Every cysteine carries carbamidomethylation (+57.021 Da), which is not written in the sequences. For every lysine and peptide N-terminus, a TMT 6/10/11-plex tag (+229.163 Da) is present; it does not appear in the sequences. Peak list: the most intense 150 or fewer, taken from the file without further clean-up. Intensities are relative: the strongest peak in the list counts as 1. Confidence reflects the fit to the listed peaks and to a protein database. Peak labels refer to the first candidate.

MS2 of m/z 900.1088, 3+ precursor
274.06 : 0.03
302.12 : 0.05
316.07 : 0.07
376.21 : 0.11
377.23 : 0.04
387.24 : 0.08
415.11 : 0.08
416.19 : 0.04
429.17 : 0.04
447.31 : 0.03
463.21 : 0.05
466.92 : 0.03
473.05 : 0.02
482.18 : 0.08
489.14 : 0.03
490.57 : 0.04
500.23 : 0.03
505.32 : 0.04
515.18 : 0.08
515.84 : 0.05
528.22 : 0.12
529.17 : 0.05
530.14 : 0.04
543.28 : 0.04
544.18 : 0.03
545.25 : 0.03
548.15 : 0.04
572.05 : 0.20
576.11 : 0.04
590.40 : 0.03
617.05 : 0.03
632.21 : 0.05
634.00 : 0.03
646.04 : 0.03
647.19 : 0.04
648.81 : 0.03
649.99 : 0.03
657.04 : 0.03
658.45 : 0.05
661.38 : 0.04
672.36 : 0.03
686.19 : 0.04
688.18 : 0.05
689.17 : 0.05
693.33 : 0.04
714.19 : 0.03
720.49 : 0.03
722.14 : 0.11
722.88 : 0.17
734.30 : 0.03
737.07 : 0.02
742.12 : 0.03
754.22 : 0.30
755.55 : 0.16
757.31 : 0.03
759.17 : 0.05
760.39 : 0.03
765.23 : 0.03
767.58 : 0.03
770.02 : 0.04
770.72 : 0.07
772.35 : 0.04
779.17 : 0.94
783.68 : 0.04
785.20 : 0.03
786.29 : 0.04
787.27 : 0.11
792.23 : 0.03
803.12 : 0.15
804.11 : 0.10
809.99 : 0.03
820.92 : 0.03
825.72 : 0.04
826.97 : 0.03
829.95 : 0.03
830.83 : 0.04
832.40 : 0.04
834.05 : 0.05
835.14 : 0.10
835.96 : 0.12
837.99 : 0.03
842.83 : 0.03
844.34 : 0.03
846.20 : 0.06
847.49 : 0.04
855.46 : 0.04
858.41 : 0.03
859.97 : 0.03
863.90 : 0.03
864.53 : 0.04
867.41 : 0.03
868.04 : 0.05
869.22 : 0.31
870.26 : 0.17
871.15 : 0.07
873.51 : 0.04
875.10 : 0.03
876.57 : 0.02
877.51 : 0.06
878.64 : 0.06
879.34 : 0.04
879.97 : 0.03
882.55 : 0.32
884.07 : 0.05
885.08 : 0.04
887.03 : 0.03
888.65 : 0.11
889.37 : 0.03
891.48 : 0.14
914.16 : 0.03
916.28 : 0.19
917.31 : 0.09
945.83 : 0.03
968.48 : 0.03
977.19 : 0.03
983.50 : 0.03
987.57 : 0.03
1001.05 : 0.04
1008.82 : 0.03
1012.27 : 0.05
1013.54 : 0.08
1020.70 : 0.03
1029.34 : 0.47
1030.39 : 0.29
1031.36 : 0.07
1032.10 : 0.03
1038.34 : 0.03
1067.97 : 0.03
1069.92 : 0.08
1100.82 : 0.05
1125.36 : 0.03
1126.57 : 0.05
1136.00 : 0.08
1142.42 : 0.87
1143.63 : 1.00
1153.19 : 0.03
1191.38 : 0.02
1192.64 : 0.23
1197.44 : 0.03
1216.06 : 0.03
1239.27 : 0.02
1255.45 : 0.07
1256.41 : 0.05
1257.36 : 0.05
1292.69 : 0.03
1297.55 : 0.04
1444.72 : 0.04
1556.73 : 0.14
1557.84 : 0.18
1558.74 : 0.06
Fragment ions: 316.07 is y2, 429.17 is y3, 572.05 is y9++ or b8++, 722.88 is b11++, 754.22 is y6, 779.17 is b12++ or y13++, 787.27 is b5, 835.14 is y14++ or b13++, 869.22 is y7, 870.26 is y7 isotope, 916.28 is b6, 917.31 is b6 isotope, 1029.34 is y8 or b7, 1142.42 is y9 or b8, 1255.45 is y10, 1256.41 is y10 isotope, 1556.73 is b12 or y13
Peptide matches:
#1 GIEEEEILPGFILCDPNNLCH | 0.99
Mods: only the fixed ones
Calculated monoisotopic mass: 2697.2981 Da
Intensity explained: 36%
Bond coverage: 7 of 20
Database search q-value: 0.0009
Precursor neutral mass: 2697.305 Da
Specificity: one end was not made by the enzyme

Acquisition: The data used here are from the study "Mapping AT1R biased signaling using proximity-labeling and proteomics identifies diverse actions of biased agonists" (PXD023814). The sample was taken from Homo sapiens. Sample conditions: material: cells (streptavidin-enriched proximity-labeled proteins); genotype: doxycycline-inducible AT1R-APEX overexpression; extract: biotin-streptavidin enrichment; method: TMT multiplexed labeling, Orbitrap. Enzyme used for proteolysis: trypsin. The method of fragmentation was CID. Fragments were measured at unit resolution, so match them within 0.5 m/z.